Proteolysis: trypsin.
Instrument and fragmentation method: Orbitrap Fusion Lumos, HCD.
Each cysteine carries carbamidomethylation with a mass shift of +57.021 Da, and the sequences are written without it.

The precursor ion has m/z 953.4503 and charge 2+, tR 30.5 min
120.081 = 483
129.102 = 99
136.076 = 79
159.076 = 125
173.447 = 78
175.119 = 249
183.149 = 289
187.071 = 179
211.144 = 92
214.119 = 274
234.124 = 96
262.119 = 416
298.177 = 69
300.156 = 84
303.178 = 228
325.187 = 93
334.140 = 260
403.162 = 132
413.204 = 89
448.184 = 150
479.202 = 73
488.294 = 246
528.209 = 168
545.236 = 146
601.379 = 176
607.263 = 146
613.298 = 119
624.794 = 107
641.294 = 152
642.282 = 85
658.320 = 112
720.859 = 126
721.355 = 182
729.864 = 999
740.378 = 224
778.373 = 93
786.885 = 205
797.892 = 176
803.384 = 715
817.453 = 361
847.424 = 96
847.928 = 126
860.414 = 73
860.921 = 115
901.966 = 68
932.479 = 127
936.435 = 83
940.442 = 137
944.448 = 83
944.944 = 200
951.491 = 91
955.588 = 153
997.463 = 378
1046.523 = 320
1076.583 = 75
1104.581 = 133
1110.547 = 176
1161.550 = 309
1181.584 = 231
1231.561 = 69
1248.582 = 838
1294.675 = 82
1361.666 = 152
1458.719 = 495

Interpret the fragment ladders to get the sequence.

Precursor m/z 953.4503 at 2+ works out to 1904.886 Da neutral mass.

y series, reading in from the C-terminus, initial value water plus a proton (19.018):
y1 175.119: +156.101 = R
y2 303.178: +128.059 = Q
y4 488.294: +185.116 = possibly G + K
y5 601.379: +113.085 = L/I
y7 817.453: +216.074 = possibly D + T, or E + S
y8 932.479: +115.026 = D
y9 1046.523: +114.044 = N
y10 1161.550: +115.027 = D
y11 1248.582: +87.032 = S
y12 1361.666: +113.084 = L/I
y13 1458.719: +97.053 = P
From the last y ion to the intact peptide (MH+): 447.17 = residues left unassigned

The b ladder begins at 1.007 (a proton) and is read from the N-terminus:
b(n) 187.071: +186.064 = possibly W, or A + D, or E + G
b(n) 334.140: +147.069 = F
b(n) 448.184: +114.044 = N
b(n) 545.236: +97.052 = P
b(n) 658.320: +113.084 = L/I

Together the steps give [186.064 Da]FNPLSDND[216.074 Da]L[185.116 Da]QR, with each open stretch written as its mass. Leu and Ile weigh the same, so both are written L.

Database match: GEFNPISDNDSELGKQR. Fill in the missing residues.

GE weighs 186.064, for the gap of 186.064.
SE weighs 216.075, for the gap of 216.074.
GK weighs 185.116, for the gap of 185.116.
Calculated mass 1904.886 Da; observed 1904.886 Da.

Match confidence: very strong
Annotated peaks: imm. F at 120.081, a2 at 159.076, y1 at 175.119, int(PI-CO) at 183.149, b2 at 187.071, int(PI) at 211.144, int(FN-CO) at 234.124, int(FN) at 262.119, int(PIS) at 298.177, int(ELG) at 300.156, y2 at 303.178, int(NPI) at 325.187, b3 at 334.140, int(PISD) at 413.204, b4 at 448.184, y4 at 488.294, b5-NH3 at 528.209, b5 at 545.236, y5 at 601.379, y11^2 at 624.794, b6-NH3 at 641.294, b6 at 658.320, y13-H2O^2 at 720.859, y13-NH3^2 at 721.355, y13^2 at 729.864, y14-NH3^2 at 778.373, y14^2 at 786.885, y7 at 817.453, y15^2 at 860.414, y15^2 13C at 860.921, y8 at 932.479, precursor-H2O^2 at 944.448, precursor-NH3^2 at 944.944, y9 at 1046.523, y10 at 1161.550, y11-NH3 at 1231.561, y11 at 1248.582, y12 at 1361.666, y13 at 1458.719